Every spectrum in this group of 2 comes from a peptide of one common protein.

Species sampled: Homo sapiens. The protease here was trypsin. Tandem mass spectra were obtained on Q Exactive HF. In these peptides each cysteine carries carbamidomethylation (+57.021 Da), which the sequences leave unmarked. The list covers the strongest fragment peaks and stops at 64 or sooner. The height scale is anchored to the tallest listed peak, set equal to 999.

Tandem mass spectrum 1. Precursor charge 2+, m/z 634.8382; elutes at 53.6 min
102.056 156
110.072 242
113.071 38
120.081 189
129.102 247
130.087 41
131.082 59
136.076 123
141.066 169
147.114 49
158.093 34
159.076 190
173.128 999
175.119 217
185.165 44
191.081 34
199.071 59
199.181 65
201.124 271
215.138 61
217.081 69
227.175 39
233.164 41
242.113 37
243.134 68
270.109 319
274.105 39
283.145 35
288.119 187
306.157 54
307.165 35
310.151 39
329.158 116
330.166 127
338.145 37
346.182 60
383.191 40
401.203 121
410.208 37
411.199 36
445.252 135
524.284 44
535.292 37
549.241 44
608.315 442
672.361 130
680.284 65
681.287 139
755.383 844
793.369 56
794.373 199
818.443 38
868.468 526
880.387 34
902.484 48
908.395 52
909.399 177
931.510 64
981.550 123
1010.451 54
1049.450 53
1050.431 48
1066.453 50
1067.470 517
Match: ASELLFYVNGR (99%)
Peak annotations:
- 175.119: y1
- 346.182: y3
- 445.252: y4
- 608.315: y5
- 755.383: y6
- 868.468: y7
- 981.550: y8
- 159.076: b2
- 288.119: b3
- 401.203: b4
- 158.093: y1-NH3
- 329.158: y3-NH3
- 141.066: b2-H2O
- 270.109: b3-H2O
- 383.191: b4-H2O
- 131.082: a2
- 199.071: int(SE-H2O)
- 199.181: int(LL-CO)
- 215.138: int(EL-CO)
- 217.081: int(SE)
- 227.175: int(LL)
- 243.134: int(EL)
- 330.166: int(SEL)
- 410.208: int(FYV)
- 102.056: immonium E
- 120.081: immonium F
- 136.076: immonium Y
Another precursor seems to contribute: SLGTDLMNEMR (2+, m/z 633.79): b2 201.124, y2 306.157, y4 549.241, y5 680.284, y6 793.369, y7 908.395

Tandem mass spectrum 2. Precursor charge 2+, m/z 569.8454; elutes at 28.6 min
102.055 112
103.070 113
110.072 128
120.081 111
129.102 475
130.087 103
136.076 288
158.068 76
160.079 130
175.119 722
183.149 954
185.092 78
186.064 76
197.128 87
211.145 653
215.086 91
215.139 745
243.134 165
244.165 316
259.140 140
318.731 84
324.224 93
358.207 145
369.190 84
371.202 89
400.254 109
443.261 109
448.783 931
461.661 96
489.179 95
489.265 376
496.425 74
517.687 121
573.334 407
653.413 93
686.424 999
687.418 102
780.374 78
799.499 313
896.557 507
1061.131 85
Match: LEPIISKNPK (99%)
Peak annotations:
- 244.165: y2
- 358.207: y3
- 573.334: y5
- 686.424: y6
- 799.499: y7
- 400.254: y7 2+
- 896.557: y8
- 448.783: y8 2+
- 243.134: b2
- 129.102: y1-H2O
- 130.087: y1-NH3
- 215.139: a2
- 183.149: int(PI-CO)
- 211.145: int(PI)
- 443.261: int(ISKN)
- 102.055: immonium E

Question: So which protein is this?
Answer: Aldehyde oxidase (AOX1, Q06278).

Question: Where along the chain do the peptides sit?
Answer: ASELLFYVNGR (4-14), LEPIISKNPK (1110-1119).

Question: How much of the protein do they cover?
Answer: That is 21 of 1338 residues, so 2%.